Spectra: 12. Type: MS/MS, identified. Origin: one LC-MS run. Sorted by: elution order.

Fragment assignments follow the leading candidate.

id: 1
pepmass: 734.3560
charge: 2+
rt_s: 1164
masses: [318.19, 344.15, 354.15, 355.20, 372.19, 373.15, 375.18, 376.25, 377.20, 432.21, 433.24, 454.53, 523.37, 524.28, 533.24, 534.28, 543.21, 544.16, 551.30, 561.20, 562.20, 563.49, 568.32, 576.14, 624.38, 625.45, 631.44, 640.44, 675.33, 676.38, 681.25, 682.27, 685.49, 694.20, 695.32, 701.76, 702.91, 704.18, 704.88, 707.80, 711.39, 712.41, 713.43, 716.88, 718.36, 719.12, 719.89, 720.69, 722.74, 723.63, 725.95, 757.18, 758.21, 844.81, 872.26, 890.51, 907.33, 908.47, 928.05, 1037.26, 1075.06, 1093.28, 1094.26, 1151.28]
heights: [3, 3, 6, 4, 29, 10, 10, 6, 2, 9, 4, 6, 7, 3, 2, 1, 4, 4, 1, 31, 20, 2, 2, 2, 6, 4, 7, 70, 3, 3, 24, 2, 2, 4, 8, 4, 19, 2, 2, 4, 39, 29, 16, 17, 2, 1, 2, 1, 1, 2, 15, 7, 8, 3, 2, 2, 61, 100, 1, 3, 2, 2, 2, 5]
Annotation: 376.25 is y1+, 523.37 is y2+, 624.38 is y3+, 711.39 is y4+, 907.33 is y6+, 318.19 is b2+, 375.18 is b3+, 432.21 is b4+, 561.20 is b5+, 757.18 is b7+, 890.51 is y6-NH3+, 543.21 is b5-H2O+, 544.16 is b5-NH3+, 533.24 is a5+, 377.20 is y1+ iso1, 524.28 is y2+ iso1
Top hit: (+42.01)-M(+15.99)QGGEPVSTM(+15.99)K(+229.16)
Reliability: 0.99
Alternative assignments: none found

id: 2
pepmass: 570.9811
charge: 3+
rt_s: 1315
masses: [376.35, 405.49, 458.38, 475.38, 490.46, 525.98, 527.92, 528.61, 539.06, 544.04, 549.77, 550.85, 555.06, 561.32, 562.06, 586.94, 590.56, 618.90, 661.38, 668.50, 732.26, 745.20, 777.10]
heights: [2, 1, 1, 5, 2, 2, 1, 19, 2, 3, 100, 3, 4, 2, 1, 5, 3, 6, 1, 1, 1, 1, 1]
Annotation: 376.35 is y1+, 475.38 is y2+, 525.98 is b7++, 618.90 is b9++
Top hit: (+229.16)-RM(+15.99)M(+15.99)EVAAADVK(+229.16)
Reliability: 0.90
Alternative assignments: none found

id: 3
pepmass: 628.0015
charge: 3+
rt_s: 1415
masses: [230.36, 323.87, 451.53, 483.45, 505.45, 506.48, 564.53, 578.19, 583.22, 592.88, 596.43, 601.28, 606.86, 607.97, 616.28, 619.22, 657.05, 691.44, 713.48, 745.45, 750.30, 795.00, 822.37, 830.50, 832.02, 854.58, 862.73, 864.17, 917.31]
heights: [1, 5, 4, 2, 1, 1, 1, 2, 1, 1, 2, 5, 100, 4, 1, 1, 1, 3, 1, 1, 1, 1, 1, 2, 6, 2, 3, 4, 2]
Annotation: 323.87 is y3++, 483.45 is y6++, 691.44 is b4+, 854.58 is b11++
Top hit: (+229.16)-YLGQPEM(+15.99)GDK(+229.16)NR
Reliability: 0.90
Alternative assignments: none found

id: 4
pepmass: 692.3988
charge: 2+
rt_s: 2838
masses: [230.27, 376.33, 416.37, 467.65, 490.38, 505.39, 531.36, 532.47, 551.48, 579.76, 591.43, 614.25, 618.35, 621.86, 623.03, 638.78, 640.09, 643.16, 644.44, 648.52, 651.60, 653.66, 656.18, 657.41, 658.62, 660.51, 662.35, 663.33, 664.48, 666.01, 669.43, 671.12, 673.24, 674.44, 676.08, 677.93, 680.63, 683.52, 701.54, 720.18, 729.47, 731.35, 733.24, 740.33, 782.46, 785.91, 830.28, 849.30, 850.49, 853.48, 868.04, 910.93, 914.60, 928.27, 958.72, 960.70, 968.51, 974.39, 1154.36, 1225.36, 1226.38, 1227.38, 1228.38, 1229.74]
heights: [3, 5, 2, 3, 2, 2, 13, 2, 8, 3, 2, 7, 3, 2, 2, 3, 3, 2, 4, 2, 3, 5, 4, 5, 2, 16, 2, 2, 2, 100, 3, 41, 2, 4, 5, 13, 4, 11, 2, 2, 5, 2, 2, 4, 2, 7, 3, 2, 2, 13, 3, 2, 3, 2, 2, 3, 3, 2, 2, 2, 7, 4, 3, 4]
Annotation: 376.33 is y1+, 490.38 is y2+, 740.33 is y4+, 853.48 is y5+, 968.51 is y6+, 531.36 is b3+, 644.44 is b4+, 683.52 is parent-H2O++, 532.47 is b3+ iso1
Top hit: (+229.16)-SVDLSYNK(+229.16)
Reliability: 0.90
Alternative assignments: none found

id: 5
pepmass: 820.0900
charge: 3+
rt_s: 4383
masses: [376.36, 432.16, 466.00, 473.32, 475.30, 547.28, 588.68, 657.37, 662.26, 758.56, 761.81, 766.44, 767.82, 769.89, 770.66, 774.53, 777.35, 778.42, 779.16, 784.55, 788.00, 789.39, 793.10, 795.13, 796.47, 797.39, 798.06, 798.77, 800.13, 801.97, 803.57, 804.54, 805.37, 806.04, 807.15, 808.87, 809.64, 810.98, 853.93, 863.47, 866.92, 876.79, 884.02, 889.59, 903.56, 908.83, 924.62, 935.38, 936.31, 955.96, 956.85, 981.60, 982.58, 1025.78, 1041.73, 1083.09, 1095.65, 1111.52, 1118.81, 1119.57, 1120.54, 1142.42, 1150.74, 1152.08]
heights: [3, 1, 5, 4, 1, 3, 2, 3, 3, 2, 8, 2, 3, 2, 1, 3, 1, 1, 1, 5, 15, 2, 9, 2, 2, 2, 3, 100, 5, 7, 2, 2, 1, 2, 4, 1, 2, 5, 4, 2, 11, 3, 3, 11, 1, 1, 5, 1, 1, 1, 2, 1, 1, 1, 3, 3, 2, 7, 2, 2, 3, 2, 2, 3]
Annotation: 376.36 is y1+, 774.53 is y5+, 466.00 is y6++, 761.81 is y11++, 547.28 is b3+
Top hit: (+229.16)-SDDM(+15.99)IETVYNDRGEIVK(+229.16)
Reliability: 0.90
Alternative assignments: none found

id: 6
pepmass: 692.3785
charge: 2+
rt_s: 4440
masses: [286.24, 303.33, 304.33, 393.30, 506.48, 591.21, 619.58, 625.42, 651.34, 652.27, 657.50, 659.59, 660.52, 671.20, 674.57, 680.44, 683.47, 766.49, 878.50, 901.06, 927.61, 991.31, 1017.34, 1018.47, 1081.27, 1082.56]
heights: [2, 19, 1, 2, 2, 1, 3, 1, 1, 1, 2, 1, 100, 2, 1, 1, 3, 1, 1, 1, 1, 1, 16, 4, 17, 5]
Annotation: 303.33 is y2+, 619.58 is b3+, 683.47 is parent-H2O++
Top hit: (+229.16)-YLLM(+15.99)SIDQR
Reliability: 0.99
Alternative assignments: none found

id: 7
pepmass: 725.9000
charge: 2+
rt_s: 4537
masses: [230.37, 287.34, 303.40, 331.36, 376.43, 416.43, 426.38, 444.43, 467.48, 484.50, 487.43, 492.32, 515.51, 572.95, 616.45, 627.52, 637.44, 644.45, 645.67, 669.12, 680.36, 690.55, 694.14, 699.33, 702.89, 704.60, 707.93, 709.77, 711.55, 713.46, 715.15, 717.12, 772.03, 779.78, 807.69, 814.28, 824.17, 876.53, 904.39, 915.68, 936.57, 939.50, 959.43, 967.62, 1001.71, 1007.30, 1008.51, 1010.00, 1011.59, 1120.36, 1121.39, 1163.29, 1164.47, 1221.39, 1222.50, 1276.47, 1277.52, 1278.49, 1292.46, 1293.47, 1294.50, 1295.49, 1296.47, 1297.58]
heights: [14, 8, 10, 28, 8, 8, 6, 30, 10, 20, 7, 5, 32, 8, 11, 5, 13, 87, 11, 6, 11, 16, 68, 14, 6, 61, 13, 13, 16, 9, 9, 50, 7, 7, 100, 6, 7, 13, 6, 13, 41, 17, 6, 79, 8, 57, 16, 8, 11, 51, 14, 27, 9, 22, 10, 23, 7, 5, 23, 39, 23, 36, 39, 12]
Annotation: 484.50 is y4+, 936.57 is y7+, 1007.30 is y8+, 1120.36 is y9+, 331.36 is b1+, 444.43 is b2+, 515.51 is b3+, 967.62 is b6+, 467.48 is y4-NH3+, 426.38 is b2-H2O+, 303.40 is a1+, 416.43 is a2+, 487.43 is a3+, 616.45 is a4+, 644.45 is y5+ or b4+, 807.69 is y6+ or b5+, 717.12 is parent-H2O++, 1121.39 is y9+ iso1
Top hit: (+229.16)-TLAEYC(+57.02)PVLR
Reliability: 0.99
Alternative assignments: none found

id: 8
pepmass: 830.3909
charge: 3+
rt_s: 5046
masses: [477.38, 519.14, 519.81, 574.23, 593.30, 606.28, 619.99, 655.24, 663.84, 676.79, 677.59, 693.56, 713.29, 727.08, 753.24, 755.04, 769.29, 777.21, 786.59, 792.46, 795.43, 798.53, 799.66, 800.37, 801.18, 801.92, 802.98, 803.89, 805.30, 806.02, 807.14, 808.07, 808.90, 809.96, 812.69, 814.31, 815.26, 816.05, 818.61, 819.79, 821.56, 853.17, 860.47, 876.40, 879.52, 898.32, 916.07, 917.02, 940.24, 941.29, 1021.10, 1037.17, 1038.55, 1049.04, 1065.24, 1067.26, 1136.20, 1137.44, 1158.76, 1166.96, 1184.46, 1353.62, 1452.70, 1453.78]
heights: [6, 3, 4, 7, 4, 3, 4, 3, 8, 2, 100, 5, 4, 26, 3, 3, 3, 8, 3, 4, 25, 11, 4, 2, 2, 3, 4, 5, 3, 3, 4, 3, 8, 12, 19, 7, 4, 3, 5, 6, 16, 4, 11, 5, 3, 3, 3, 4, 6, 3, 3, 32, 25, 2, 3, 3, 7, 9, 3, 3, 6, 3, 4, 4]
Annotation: 606.28 is y5+, 853.17 is y7+, 940.24 is y8+, 1037.17 is y9+, 519.14 is y9++, 1136.20 is y10+, 1353.62 is b8+, 677.59 is b8++, 1452.70 is b9+, 727.08 is b9++, 769.29 is b4-NH3+, 898.32 is b5-NH3+, 809.96 is b11-H2O++, 941.29 is y8+ iso1, 1453.78 is b9+ iso1
Top hit: (+229.16)-RLTWEYC(+57.02)DVPSC(+57.02)STC(+57.02)GLR
Reliability: 0.90
Alternative assignments: none found

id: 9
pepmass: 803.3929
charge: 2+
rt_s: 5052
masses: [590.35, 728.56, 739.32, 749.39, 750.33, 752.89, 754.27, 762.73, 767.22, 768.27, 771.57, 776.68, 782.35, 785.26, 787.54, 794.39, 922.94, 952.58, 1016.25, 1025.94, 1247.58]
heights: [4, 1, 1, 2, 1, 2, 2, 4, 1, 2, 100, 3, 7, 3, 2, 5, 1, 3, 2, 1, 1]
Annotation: 782.35 is y6+, 590.35 is b4+, 1247.58 is b9+, 794.39 is parent-H2O++
Top hit: (+229.16)-TGSDFSM(+15.99)FEALR
Reliability: 0.90
Alternative assignments: none found

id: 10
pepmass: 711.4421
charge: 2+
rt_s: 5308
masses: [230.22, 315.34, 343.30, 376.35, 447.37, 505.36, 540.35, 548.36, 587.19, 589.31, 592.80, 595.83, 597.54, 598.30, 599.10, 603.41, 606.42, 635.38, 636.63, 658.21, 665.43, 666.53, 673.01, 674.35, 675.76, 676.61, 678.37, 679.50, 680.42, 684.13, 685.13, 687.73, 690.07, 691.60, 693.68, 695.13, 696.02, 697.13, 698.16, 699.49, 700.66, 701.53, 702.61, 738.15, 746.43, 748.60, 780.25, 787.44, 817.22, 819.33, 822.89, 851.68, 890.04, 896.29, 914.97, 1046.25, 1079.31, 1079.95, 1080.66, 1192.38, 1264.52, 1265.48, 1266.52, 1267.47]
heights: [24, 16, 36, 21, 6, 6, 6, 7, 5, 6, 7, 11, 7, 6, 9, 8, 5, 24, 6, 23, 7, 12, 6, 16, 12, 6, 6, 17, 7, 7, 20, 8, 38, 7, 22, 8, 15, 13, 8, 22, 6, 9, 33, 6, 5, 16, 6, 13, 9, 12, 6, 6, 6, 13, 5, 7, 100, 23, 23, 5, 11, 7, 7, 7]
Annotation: 376.35 is y1+, 447.37 is y2+, 548.36 is y3+, 635.38 is y4+, 748.60 is y5+, 819.33 is y6+, 1079.31 is y8+, 540.35 is y8++, 343.30 is b1+, 603.41 is b3+, 674.35 is b4+, 787.44 is b5+, 315.34 is a1+, 702.61 is parent-H2O++
Top hit: (+229.16)-LPYAISTAK(+229.16)
Reliability: 0.99
Alternative assignments: none found

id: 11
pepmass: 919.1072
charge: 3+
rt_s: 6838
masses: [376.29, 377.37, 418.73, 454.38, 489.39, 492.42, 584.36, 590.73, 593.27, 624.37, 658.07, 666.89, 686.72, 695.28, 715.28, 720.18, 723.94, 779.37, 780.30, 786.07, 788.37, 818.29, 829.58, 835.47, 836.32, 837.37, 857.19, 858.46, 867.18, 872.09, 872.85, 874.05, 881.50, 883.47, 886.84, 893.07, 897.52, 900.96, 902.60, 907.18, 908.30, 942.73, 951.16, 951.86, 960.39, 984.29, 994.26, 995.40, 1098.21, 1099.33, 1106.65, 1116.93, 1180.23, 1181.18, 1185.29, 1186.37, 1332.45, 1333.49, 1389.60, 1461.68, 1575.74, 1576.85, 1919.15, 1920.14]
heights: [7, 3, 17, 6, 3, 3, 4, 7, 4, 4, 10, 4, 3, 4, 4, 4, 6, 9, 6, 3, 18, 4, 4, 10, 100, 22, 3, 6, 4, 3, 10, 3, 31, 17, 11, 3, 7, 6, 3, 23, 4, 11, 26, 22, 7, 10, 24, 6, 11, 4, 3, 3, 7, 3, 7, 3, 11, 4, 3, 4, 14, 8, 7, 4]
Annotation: 376.29 is y1+, 624.37 is y3+, 836.32 is y5+, 418.73 is y5++, 907.18 is y6+, 994.26 is y7+, 1180.23 is y8+, 590.73 is y8++, 886.84 is y14++, 720.18 is b4+, 883.47 is b5+, 984.29 is b6+, 1098.21 is b7+, 1185.29 is b8+, 1332.45 is b9+, 1389.60 is b10+, 695.28 is b10++, 723.94 is b11++, 1575.74 is b12+, 788.37 is b12++, 881.50 is b13++, 960.39 is b15++, 1116.93 is b18++, 818.29 is y5-H2O+, 779.37 is b12-H2O++, 951.16 is b15-H2O++, 872.85 is b13-H2O++ or b13-NH3++, 837.37 is y5+ iso1, 908.30 is y6+ iso1, 995.40 is y7+ iso1, 1099.33 is b7+ iso1, 1181.18 is y8+ iso1, 1186.37 is b8+ iso1, 1333.49 is b9+ iso1, 1576.85 is b12+ iso1
Top hit: (+229.16)-YVNNYTNSFGGEWSAPDTM(+15.99)K(+229.16)
Reliability: 0.99
Alternative assignments: none found

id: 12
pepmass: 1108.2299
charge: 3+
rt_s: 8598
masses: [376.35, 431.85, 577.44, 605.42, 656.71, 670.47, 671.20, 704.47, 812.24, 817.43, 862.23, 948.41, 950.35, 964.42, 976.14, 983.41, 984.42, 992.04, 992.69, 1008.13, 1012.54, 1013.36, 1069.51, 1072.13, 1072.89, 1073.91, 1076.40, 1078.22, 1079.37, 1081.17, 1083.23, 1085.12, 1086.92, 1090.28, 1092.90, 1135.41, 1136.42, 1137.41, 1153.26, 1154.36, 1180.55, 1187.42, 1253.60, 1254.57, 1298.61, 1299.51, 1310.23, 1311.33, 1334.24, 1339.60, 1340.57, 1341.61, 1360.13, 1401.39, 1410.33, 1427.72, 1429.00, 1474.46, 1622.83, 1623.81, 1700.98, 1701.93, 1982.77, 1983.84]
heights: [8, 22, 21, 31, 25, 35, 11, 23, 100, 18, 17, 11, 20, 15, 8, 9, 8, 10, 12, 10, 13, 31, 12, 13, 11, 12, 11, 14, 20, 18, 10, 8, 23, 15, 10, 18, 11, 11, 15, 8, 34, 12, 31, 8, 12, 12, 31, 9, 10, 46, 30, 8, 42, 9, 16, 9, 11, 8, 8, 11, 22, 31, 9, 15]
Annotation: 376.35 is y1+, 605.42 is y3+, 704.47 is y4+, 817.43 is y5+, 964.42 is y6+, 1298.61 is y9+, 1427.72 is y10+, 1700.98 is y13+, 1983.84 is y16+, 992.69 is y16++, 862.23 is b3+, 431.85 is b3++, 577.44 is b5++, 1339.60 is b6+, 670.47 is b6++, 1622.83 is b9+, 812.24 is b9++, 948.41 is b12++, 1013.36 is b13++, 1253.60 is b17++, 1310.23 is b18++, 1360.13 is b19++, 1410.33 is b20++, 1474.46 is b21++, 983.41 is y16-H2O++, 1076.40 is y17-H2O++, 1135.41 is y8+ or b5-H2O+, 1299.51 is y9+ iso1, 1340.57 is b6+ iso1
Top hit: (+229.16)-K(+229.16)C(+57.02)DQYWPADGSEEYGNFLVTQK(+229.16)
Reliability: 0.99
Alternative assignments: none found

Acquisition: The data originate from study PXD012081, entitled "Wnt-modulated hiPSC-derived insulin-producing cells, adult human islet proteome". Species: Homo sapiens. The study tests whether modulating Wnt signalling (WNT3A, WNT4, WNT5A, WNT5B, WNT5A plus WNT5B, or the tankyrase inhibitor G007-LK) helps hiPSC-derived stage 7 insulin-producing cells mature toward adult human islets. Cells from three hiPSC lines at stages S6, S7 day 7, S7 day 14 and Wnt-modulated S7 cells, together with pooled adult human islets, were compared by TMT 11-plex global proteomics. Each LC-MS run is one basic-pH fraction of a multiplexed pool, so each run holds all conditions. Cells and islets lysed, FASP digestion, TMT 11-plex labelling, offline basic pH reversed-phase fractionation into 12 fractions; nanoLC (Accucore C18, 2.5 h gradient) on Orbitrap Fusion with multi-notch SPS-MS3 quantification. Sample conditions: run type: fraction series; material: hiPSC-derived pancreatic endocrine cells and adult pancreatic islets (mixed in TMT pool); extract: basic pH reversed-phase peptide fraction. The sample was digested using trypsin. Peptides were fragmented with CID and the spectra were recorded on Orbitrap Fusion. Expect fragment mass errors of up to 0.5 m/z.